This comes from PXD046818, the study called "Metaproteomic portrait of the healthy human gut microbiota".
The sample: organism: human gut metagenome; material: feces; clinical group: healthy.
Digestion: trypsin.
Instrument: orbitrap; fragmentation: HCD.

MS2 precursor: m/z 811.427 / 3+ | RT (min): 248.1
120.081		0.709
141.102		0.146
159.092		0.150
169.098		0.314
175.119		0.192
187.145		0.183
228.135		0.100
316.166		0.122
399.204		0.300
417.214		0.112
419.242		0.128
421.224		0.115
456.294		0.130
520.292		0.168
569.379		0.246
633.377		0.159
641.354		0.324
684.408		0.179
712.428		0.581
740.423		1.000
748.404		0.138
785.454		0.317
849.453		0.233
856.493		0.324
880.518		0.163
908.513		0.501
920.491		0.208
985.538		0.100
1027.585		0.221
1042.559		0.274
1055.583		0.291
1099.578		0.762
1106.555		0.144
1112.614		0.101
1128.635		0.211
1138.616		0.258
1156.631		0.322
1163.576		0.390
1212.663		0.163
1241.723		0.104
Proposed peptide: LRGWQVPAFTLGGEATDIVVM[+15.9949]R, probability 99%
Mods: oxidation on M21 | Chemical formula: C109H174N30O31S | Bond coverage: 15 of 21 | Observed mass: 2431.259 Da | Order not shown by the fragments: L1-Q5, G13-E14, V20-M21
Peak labels:
175.119  y1
421.224  y3
520.292  y4
633.377  y5
748.404  y6
849.453  y7
920.491  y8
1106.555  y10
1163.576  y11
641.354  b5
740.423  b6
419.242  b7^2
908.513  b8
1055.583  b9
1156.631  b10
456.294  y4-64
569.379  y5-64
684.408  y6-64
785.454  y7-64
856.493  y8-64
985.538  y9-64
1042.559  y10-64
1099.578  y11-64
1212.663  y12-64
1138.616  b10-18
712.428  a6
880.518  a8
1027.585  a9
1128.635  a10
141.102  int PA-28
169.098  int PA
228.135  int QV
316.166  int PAF
417.214  int PAFT
120.081  imm(F)
159.092  imm(W)